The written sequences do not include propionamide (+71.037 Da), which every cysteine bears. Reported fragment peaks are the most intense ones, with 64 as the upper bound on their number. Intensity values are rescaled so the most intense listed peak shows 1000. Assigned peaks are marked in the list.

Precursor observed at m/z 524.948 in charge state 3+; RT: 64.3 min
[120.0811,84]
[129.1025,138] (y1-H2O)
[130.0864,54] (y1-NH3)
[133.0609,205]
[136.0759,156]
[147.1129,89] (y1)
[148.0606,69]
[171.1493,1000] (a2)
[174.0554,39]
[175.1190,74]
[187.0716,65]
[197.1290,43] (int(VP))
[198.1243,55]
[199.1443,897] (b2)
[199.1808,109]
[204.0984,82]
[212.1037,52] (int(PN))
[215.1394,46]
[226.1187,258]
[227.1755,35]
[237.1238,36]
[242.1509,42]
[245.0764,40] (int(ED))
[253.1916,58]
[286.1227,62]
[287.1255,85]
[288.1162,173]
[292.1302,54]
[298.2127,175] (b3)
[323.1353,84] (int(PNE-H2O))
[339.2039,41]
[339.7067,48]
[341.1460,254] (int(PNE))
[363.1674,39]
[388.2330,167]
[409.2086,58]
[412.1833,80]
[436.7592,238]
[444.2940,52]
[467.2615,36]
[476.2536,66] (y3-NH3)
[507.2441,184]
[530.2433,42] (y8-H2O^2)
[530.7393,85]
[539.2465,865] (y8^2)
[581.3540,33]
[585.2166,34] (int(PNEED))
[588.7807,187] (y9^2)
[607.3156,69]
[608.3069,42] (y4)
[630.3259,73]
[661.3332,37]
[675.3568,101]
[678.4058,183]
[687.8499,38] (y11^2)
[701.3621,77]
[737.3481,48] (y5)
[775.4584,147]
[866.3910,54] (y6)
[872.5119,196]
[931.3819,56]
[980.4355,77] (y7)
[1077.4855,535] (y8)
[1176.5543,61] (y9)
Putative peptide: VVVVVPNEEDW[+31.9898]KK
Reliability: fairly high, 90%
Other candidates: nothing close
Modifications: dioxidation on W11; Monoisotopic mass: 1571.8195 Da; Bonds covered: 9 of 12; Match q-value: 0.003; Neutral mass: 1571.822 Da; Residues the ladder does not order: D10-K12

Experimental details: The sample under study is from Homo sapiens. Proteins were proteolysed with trypsin. Data were collected with HCD fragmentation on Q Exactive.